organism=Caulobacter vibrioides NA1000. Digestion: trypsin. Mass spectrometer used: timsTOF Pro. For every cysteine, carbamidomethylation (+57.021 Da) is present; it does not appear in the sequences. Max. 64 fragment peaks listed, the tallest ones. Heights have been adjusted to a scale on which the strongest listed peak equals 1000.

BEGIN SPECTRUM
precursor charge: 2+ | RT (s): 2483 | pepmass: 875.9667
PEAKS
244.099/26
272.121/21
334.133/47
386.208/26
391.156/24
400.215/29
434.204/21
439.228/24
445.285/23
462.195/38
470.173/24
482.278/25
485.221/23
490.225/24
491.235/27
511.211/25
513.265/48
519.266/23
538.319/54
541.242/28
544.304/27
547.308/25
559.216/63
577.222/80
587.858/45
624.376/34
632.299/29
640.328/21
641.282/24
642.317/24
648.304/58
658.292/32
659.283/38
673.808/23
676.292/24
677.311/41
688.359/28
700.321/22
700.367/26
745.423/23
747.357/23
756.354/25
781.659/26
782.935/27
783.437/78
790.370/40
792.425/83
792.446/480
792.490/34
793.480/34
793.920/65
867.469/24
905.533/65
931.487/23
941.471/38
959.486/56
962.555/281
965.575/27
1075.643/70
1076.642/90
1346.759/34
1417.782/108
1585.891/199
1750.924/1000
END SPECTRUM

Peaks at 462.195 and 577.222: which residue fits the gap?
For a gap of 115.027, the match is aspartate (D), with residue mass 115.027.

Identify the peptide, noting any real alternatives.
DAFAGDVIGIPNHGVLR, 0.99

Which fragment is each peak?
1750.92 p, 792.45 y7, 962.56 y9, 1417.78 y14, 1076.64 y10 M+1, 577.22 b6, 1075.64 y10, 905.53 y8, 559.22 b6-H2O, 648.30 a7, 959.49 b10, 538.32 y10++, 587.86 y11++, 462.20 b5, 941.47 b10-H2O, 1346.76 y13, 658.29 b7-H2O, 782.94 y15++, 867.47 p-NH3++, 676.29 b7, 931.49 a10, 434.20 a5